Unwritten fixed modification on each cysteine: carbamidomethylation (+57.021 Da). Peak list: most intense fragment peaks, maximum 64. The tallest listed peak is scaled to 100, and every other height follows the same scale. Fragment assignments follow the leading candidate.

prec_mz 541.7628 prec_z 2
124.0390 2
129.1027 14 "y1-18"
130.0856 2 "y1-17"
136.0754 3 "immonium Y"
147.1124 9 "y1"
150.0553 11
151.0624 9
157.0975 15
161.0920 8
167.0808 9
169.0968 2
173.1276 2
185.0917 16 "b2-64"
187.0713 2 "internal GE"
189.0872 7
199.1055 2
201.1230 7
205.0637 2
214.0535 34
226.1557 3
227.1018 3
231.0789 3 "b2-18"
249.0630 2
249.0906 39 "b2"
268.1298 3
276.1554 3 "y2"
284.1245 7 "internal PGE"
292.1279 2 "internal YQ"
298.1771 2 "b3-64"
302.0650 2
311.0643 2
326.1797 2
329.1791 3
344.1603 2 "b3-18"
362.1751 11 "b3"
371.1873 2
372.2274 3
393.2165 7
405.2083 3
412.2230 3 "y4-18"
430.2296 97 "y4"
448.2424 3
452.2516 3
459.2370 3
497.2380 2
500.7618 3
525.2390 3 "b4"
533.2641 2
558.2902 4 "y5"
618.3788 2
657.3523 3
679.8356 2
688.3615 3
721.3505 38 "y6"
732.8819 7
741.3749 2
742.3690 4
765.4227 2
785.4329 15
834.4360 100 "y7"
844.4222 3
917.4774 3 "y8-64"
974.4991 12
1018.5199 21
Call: TM[Oxidation]LYQPGEK
Reliability: confident, 99%
Molecular formula: C47H75N11O16S | Monoisotopic mass: 1081.5114 Da | Mass error: -0.3 ppm | Intensity explained: 60% | Bond coverage: 6 of 8 | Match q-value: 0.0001 | Stretches of unproven order: T1-M2, P6-G7

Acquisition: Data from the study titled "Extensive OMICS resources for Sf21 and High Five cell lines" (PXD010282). The study's record names Spodoptera frugiperda and Trichoplusia ni. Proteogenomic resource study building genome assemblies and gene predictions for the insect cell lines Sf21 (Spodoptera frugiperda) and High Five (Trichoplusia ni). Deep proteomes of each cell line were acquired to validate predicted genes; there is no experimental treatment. Sample details: strain: High Five; material: cells; extract: tryptic peptides, high pH reversed-phase prefractionated; method: MaxQuant Andromeda peak list, HCD FTMS. The peptides come from proteins digested with trypsin. The software merged each recognised isotope cluster into one peak at charge 1.